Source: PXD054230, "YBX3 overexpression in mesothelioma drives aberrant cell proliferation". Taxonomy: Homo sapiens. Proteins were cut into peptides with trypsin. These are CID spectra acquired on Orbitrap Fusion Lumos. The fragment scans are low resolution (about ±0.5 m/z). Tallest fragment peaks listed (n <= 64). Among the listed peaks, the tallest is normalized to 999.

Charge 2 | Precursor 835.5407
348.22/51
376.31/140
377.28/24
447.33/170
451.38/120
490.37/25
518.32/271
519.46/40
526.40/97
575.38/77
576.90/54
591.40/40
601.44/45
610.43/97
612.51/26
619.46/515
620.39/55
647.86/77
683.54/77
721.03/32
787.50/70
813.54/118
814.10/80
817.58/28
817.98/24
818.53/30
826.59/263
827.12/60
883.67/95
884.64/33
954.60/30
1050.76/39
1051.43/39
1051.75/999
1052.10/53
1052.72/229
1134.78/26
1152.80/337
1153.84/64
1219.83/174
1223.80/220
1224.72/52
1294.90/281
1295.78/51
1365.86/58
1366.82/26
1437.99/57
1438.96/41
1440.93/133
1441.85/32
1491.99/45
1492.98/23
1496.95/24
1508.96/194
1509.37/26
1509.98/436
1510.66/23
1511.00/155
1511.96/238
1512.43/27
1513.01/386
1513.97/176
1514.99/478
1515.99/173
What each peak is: 348.22: a1; 376.31: b1; 377.28: b1 isotope; 447.33: b2; 451.38: y1; 490.37: a3; 518.32: b3; 519.46: b3 isotope; 526.40: y4^2; 576.90: y5^2; 591.40: a4; 601.44: b4-H2O; 610.43: b7^2; 612.51: y6^2; 619.46: b4; 620.39: b4 isotope; 787.50: b6; 826.59: precursor-H2O^2; 883.67: y2; 884.64: y2 isotope; 954.60: y3; 1051.75: y4; 1134.78: y5-H2O; 1152.80: y5; 1153.84: y5 isotope; 1219.83: b7; 1223.80: y6; 1224.72: y6 isotope; 1294.90: y7; 1295.78: y7 isotope
Best match: (tmtpro)-AAATPAK(tmtpro)K(tmtpro)
Confidence: 99%
Modified residues: a TMTpro tag on the N-terminus, a TMTpro tag on K7 and a TMTpro tag on K8 | Elemental formula: C57[13C]21H135N13[15N]6O19 | Precursor mass error: -2.4 ppm | Intensity explained: 55% | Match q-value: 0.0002 | Protein match: Nucleolin (NCL, P19338) | Location: 89-96 | Protein's organism: Homo sapiens | Neutral mass: 1669.067 Da | Order not fixed by the main ion series: none